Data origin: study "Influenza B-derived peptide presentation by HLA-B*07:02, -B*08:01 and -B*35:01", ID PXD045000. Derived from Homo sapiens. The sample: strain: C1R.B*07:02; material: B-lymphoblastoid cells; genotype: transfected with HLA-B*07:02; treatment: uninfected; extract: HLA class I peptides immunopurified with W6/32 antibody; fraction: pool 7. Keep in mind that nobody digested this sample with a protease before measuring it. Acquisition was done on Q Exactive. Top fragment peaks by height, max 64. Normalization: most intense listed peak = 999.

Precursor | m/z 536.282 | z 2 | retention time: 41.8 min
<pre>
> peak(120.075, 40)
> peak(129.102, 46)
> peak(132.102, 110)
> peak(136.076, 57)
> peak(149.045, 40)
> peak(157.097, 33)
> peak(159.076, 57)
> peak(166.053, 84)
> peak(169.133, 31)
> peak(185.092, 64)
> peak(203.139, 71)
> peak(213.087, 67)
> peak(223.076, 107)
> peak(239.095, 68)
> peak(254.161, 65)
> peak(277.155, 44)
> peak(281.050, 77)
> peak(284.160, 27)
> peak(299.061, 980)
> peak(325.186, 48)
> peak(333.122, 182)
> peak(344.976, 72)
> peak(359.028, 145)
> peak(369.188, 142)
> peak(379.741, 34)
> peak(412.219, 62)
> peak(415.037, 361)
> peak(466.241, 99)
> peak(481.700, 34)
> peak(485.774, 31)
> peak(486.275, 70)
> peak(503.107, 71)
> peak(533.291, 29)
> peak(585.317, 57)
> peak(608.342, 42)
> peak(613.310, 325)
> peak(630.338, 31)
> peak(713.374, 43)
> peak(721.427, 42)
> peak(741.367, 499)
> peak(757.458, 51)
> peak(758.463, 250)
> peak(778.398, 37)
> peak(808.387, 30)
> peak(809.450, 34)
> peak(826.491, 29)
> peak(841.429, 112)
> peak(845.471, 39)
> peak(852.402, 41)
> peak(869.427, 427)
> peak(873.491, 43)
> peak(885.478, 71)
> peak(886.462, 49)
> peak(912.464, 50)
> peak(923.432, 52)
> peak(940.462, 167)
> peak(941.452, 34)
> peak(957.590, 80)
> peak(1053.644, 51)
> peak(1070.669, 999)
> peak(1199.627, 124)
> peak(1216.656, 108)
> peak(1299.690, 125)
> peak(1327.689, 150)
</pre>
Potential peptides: {"RPDPFQQAL": "99%"}
Modifications: none
Elemental formula: C48H74N14O14
Calculated mass: 1070.5509 Da
Backbone bonds with an ion: 7 of 8
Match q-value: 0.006
From protein: Homeodomain-interacting protein kinase 2 (HIPK2, Q9H2X6)
Residues: 647-655
Order taken from the database: R1-P2
Annotation:
* 132.102 = y1
* 203.139 = y2
* 254.161 = b2
* 369.188 = b3
* 466.241 = b4
* 613.310 = b5
* 741.367 = b6
* 869.427 = b7
* 940.462 = b8
* 852.402 = b7-NH3
* 923.432 = b8-NH3
* 585.317 = a5
* 713.374 = a6
* 841.429 = a7
* 912.464 = a8